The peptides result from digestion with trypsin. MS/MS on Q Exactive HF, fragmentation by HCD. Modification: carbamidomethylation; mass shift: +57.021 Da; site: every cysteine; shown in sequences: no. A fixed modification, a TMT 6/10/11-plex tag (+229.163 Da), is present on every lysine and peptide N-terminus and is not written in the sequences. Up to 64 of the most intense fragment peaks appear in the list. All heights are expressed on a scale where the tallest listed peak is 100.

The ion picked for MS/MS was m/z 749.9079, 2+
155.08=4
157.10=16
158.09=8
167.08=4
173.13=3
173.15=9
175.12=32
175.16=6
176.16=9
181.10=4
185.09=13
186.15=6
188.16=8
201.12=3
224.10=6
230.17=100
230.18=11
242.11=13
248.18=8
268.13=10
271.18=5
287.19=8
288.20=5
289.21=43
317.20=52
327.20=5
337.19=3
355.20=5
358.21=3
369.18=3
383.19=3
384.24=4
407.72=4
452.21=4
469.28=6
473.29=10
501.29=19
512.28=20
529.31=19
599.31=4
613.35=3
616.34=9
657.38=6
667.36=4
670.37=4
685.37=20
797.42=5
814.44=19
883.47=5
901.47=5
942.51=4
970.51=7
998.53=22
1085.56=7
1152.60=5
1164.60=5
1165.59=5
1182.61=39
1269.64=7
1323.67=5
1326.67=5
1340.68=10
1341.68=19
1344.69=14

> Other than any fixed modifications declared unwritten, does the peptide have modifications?
None to report.

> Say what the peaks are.
230.17,cleaved tag
317.20,b1
289.21,a1
1182.61,y12
175.12,y1
998.53,y10
512.28,y5-NH3
685.37,b5
814.44,y8
529.31,y5
501.29,b3
157.10,internal PS-CO
242.11,internal SPG
185.09,internal PS
473.29,a3
616.34,y6
158.09,y1-NH3
1085.56,y11
970.51,b8
224.10,internal SPG-H2O
657.38,a5
797.42,y8-NH3
883.47,b7
1164.60,y12-H2O
271.18,y2-NH3
355.20,internal PGSL
1165.59,y12-NH3
901.47,y9
288.20,y2
667.36,b5-H2O
167.08,internal PS-H2O
155.08,internal PG
942.51,a8
599.31,y6-NH3
407.72,y8 2+
358.21,y3-NH3
369.18,internal PSPS
383.19,internal PSPT
201.12,internal SL
173.13,internal SL-CO

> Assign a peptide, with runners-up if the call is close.
SPSPSPTSPGSLR, almost certain

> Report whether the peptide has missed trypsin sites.
There are none.